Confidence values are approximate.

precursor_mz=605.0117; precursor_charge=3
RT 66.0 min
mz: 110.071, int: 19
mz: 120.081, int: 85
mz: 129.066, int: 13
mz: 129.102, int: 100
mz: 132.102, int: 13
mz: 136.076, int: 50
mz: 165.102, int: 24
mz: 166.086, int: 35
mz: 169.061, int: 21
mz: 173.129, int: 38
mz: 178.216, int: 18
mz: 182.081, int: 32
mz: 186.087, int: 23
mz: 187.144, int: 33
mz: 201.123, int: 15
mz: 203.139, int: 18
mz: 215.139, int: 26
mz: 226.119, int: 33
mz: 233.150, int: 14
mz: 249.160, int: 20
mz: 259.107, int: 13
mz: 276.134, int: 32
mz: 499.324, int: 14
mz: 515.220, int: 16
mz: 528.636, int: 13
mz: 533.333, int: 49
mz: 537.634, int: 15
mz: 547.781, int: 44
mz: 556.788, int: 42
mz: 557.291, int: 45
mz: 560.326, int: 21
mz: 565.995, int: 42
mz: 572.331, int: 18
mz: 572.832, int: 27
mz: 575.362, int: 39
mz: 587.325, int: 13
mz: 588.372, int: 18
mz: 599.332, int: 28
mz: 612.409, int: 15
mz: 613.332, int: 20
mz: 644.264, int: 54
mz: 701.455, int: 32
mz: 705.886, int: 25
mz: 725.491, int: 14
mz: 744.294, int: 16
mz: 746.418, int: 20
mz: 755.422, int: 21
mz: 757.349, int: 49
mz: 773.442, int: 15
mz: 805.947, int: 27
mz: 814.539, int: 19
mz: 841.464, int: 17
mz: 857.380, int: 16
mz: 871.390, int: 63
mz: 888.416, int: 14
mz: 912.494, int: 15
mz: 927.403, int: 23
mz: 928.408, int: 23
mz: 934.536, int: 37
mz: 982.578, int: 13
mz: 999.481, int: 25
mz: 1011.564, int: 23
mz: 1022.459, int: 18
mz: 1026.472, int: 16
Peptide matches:
#1 RNDEELNKLLGKVTIA (firm)
Calculated mass: 1812.0105 Da; Precursor error: +1.5 ppm; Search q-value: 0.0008; Observed mass: 1812.013 Da
Ions assigned:
mz: 110.071, int: 19 = none
mz: 120.081, int: 85 = none
mz: 129.066, int: 13 = none
mz: 129.102, int: 100 = none
mz: 132.102, int: 13 = none
mz: 136.076, int: 50 = none
mz: 165.102, int: 24 = none
mz: 166.086, int: 35 = none
mz: 169.061, int: 21 = none
mz: 173.129, int: 38 = none
mz: 178.216, int: 18 = none
mz: 182.081, int: 32 = none
mz: 186.087, int: 23 = none
mz: 187.144, int: 33 = none
mz: 201.123, int: 15 = none
mz: 203.139, int: 18 = y2
mz: 215.139, int: 26 = none
mz: 226.119, int: 33 = none
mz: 233.150, int: 14 = none
mz: 249.160, int: 20 = none
mz: 259.107, int: 13 = none
mz: 276.134, int: 32 = none
mz: 499.324, int: 14 = none
mz: 515.220, int: 16 = b4
mz: 528.636, int: 13 = none
mz: 533.333, int: 49 = none
mz: 537.634, int: 15 = none
mz: 547.781, int: 44 = b9-H2O^2
mz: 556.788, int: 42 = b9^2
mz: 557.291, int: 45 = b9^2 isotope
mz: 560.326, int: 21 = none
mz: 565.995, int: 42 = none
mz: 572.331, int: 18 = none
mz: 572.832, int: 27 = none
mz: 575.362, int: 39 = none
mz: 587.325, int: 13 = none
mz: 588.372, int: 18 = y6
mz: 599.332, int: 28 = precursor-NH3^3
mz: 612.409, int: 15 = none
mz: 613.332, int: 20 = b10^2
mz: 644.264, int: 54 = b5
mz: 701.455, int: 32 = y7
mz: 705.886, int: 25 = b12^2
mz: 725.491, int: 14 = none
mz: 744.294, int: 16 = none
mz: 746.418, int: 20 = b13-H2O^2
mz: 755.422, int: 21 = b13^2
mz: 757.349, int: 49 = b6
mz: 773.442, int: 15 = none
mz: 805.947, int: 27 = b14^2
mz: 814.539, int: 19 = y8
mz: 841.464, int: 17 = none
mz: 857.380, int: 16 = none
mz: 871.390, int: 63 = b7
mz: 888.416, int: 14 = none
mz: 912.494, int: 15 = none
mz: 927.403, int: 23 = none
mz: 928.408, int: 23 = none
mz: 934.536, int: 37 = none
mz: 982.578, int: 13 = none
mz: 999.481, int: 25 = b8
mz: 1011.564, int: 23 = none
mz: 1022.459, int: 18 = none
mz: 1026.472, int: 16 = none

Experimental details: The sample analysed here came from Homo sapiens. Experimental condition: extract: HLA-I bound peptides (immunoprecipitation). Digestion protocol: none (no protease). Measured on Orbitrap Fusion Lumos (HCD).